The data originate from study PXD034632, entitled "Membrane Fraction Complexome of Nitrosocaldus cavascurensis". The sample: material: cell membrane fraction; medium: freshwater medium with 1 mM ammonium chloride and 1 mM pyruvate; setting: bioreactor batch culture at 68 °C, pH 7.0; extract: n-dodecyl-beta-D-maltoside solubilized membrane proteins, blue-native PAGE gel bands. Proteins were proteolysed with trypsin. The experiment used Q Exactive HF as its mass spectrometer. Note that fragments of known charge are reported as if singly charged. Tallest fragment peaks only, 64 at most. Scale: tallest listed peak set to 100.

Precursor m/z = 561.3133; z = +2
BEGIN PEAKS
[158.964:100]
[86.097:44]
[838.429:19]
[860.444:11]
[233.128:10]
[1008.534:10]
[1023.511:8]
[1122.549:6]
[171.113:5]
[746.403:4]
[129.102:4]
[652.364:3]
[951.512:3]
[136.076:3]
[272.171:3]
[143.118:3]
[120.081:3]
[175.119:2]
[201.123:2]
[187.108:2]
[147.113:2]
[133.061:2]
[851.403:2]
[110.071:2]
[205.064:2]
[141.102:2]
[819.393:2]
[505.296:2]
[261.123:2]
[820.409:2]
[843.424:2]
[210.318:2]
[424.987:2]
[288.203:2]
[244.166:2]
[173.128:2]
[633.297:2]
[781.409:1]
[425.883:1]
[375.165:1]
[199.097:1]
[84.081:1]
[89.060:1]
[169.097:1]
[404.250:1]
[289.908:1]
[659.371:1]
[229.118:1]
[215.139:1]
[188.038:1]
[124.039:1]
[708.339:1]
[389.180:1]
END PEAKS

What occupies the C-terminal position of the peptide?
It is lysine (K).

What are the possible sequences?
1) IGIGEFTGSIK	0.99

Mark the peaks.
ion	m/z
imm. K-NH3	84.081
imm. L/I	86.097
imm. F	120.081
y1-H2O+	129.102
a2+	143.118
y1+	147.113
b2+	171.113
y4+	404.250
y5+	505.296
y6+	652.364
y7+	781.409
y8+	838.429
y9+	951.512
y10+	1008.534

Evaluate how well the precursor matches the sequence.
With a calculated m/z of 561.3137, the error comes to -0.7 ppm.